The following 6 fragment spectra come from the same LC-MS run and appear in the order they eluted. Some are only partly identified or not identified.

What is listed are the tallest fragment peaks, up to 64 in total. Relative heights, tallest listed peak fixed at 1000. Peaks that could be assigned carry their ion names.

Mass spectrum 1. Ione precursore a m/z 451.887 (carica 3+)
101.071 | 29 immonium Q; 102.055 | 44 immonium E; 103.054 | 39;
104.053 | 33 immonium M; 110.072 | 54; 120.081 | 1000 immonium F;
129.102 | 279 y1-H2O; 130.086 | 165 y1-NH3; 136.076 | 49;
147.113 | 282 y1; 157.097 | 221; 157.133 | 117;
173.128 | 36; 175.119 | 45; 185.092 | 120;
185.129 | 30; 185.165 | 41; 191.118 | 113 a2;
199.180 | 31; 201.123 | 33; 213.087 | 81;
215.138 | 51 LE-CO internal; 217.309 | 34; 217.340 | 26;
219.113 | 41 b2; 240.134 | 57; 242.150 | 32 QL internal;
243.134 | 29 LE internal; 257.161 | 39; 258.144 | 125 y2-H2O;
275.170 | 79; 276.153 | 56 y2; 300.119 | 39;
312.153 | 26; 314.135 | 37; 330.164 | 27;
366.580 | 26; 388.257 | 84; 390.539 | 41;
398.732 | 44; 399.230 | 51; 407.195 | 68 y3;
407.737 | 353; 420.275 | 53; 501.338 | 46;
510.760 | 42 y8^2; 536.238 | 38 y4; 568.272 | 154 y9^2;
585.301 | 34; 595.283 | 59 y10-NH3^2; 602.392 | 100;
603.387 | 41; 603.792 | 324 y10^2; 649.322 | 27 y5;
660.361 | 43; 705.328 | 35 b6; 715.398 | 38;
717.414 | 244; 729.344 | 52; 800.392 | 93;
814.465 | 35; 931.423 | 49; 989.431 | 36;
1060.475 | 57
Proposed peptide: FADRSQLEMEK (confident, 99%)
PTMs: none
Protein match: Protein phosphatase 1 regulatory subunit 12A (Ppp1r12a, Q9DBR7)
Position in protein: 973-983
Organism: Mus musculus
Order not fixed by the main ion series: R4-Q6
Probably co-isolated: SPDTILQK/2 at m/z 451.25, with b2 185.092, y2 275.170, b3 300.119, y3 388.257, y4 501.338, y6 717.414, y7 814.465

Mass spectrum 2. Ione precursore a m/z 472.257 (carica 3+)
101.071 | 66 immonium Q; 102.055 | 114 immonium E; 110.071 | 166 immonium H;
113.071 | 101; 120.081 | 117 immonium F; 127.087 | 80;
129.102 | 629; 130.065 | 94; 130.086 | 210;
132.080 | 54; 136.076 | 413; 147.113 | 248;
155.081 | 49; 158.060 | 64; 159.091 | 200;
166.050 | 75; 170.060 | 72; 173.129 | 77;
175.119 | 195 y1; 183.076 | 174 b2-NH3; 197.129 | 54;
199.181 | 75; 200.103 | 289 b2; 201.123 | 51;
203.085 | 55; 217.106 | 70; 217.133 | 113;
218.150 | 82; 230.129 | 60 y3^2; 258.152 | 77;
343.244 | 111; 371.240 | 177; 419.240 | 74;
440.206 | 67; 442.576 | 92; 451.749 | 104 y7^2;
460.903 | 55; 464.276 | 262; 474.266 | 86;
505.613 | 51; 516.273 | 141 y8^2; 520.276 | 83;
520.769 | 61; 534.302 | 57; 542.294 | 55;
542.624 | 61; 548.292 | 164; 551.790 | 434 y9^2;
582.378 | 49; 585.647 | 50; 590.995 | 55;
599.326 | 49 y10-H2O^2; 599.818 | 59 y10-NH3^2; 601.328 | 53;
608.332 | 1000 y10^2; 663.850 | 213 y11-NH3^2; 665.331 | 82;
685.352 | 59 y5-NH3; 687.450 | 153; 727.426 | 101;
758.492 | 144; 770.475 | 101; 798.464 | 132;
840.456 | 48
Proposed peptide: AQLAETVSRHFR (confident, 99%)
PTMs: none
Protein match: Histone deacetylase complex subunit SAP30L (Sap30l, Q5SQF8)
Position in protein: 136-147
Organism: Mus musculus
Order not fixed by the main ion series: A1-Q2, T6-R9, H10-F11

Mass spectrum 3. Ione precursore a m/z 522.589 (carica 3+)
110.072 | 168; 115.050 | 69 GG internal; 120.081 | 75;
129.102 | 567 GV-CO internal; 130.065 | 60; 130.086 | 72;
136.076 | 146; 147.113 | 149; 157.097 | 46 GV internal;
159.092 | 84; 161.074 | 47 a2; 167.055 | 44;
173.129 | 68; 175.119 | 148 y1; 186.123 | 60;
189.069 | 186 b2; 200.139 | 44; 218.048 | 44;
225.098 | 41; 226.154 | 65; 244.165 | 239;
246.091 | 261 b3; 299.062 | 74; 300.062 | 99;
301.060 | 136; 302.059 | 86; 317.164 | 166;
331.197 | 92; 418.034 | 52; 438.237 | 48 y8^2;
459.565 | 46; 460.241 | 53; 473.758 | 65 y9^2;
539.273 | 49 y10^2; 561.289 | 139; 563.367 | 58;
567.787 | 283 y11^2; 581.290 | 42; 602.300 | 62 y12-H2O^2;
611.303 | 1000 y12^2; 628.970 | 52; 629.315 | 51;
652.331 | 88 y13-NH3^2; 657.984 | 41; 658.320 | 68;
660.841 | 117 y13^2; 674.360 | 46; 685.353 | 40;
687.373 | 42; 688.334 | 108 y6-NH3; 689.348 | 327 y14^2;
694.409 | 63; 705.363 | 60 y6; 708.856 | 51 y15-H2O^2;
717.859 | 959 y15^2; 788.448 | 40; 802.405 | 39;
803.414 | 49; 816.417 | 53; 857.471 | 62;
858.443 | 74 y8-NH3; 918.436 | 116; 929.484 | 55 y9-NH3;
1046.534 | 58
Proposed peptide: MGGVSGMAGLGSTRER (confident, 99%)
PTMs: none
Protein match: Mediator of RNA polymerase II transcription subunit 4 (Med4, Q9CQA5)
Position in protein: 14-29
Organism: Mus musculus
Order not fixed by the main ion series: G9-L10, G11-E15

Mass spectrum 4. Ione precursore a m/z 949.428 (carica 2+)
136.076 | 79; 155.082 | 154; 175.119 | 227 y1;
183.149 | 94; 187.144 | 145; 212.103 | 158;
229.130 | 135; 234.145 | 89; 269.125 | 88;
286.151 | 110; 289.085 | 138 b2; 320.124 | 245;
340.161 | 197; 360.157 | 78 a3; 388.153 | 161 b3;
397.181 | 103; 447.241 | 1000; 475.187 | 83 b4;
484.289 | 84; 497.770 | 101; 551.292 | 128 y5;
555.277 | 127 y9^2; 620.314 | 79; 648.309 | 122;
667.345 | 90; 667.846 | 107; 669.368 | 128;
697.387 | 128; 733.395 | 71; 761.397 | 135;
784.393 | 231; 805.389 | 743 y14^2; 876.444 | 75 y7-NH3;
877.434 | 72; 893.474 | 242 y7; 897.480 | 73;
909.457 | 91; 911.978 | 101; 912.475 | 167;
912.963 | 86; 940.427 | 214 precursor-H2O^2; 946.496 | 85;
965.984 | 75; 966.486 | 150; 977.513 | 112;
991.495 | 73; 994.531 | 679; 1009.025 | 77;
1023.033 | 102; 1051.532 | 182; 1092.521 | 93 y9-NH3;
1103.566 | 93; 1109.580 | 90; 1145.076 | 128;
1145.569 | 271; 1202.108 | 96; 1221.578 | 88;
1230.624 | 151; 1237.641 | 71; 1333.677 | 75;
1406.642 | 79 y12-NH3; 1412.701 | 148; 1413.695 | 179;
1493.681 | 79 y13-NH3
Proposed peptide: [Acetyl]-MDVSGQETDWRSAAFR (fairly confident, 90%)
PTMs: acetylation on the N-terminus
Protein match: Mediator of RNA polymerase II transcription subunit 15 (Med15, Q924H2)
Position in protein: 1-16
Organism: Mus musculus
Order not fixed by the main ion series: M1-D2, G5-E7, T8-D9, W10-R11, S12-F15
Probably co-isolated: GDFFPPERPQQLPHGLGGIGMGLGPGGQPIDANHLSK/4 at m/z 948.73, with y2 234.145, b3 320.124, y4 484.289, y6 669.368, y7 784.393, y8 897.480, y9 994.531, y13 1333.677, b12 1412.701

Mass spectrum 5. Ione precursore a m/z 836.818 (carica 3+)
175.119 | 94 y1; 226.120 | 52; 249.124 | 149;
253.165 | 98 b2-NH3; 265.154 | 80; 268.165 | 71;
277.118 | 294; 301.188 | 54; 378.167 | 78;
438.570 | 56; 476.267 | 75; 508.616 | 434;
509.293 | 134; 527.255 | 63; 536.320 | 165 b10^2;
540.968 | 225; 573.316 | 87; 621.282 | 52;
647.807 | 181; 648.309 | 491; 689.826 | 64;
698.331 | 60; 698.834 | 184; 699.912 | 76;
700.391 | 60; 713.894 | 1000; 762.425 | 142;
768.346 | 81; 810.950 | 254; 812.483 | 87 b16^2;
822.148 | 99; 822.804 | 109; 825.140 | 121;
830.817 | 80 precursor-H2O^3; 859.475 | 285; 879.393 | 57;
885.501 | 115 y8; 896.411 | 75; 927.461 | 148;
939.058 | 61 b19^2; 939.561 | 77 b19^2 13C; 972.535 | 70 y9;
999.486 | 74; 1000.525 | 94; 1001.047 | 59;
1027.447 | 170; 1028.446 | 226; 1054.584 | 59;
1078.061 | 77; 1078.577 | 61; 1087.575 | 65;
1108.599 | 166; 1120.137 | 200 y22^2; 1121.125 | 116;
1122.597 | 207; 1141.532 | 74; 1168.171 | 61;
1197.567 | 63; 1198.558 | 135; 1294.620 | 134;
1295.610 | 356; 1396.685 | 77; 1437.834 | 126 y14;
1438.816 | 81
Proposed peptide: LRGSSTLTVRPALALSPGVWASLR (fairly confident, 90%)
PTMs: none
Protein match: Isoform 2 of Myotubularin-related protein 13 (Sbf2, E9PXF8-2)
Position in protein: 1246-1269
Organism: Mus musculus
Order not fixed by the main ion series: L1-R2, G3-R10, P11-L15, P17-V19, W20-L23

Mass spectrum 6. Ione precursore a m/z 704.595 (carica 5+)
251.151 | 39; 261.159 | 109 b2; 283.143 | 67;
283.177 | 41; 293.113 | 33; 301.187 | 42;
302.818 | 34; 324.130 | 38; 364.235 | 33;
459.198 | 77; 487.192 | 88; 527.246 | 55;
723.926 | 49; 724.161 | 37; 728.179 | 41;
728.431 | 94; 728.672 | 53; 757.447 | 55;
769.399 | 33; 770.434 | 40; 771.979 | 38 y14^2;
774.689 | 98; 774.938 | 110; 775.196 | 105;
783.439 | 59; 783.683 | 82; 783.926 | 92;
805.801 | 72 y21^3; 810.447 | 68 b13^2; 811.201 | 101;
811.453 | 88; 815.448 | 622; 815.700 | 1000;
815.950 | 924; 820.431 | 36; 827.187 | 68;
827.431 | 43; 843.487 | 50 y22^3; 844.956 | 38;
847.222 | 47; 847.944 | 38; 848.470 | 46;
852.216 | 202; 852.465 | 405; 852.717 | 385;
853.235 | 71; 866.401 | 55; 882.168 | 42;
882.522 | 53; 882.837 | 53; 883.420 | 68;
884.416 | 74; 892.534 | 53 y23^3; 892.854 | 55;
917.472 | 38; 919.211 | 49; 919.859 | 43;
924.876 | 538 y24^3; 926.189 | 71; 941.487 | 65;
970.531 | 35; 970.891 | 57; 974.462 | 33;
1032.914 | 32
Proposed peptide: LFYADHPFIFLVRDNQSGSLLFIGRLVRPK (tentative, 60%)

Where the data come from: This one is from Mus musculus. The study asks which proteins bind ARAF in NRAS-mutated mouse melanoma cells. Endogenous ARAF was immunoprecipitated from ARAF-only cells (BRAF and CRAF double knockout, 5 replicates) and from control cells with shRNA knockdown of ARAF (4 replicates). The immune complexes were compared by label-free quantitative LC-MS/MS. The proteins underwent trypsin digestion. MS/MS on Q Exactive HF-X, fragmentation by HCD.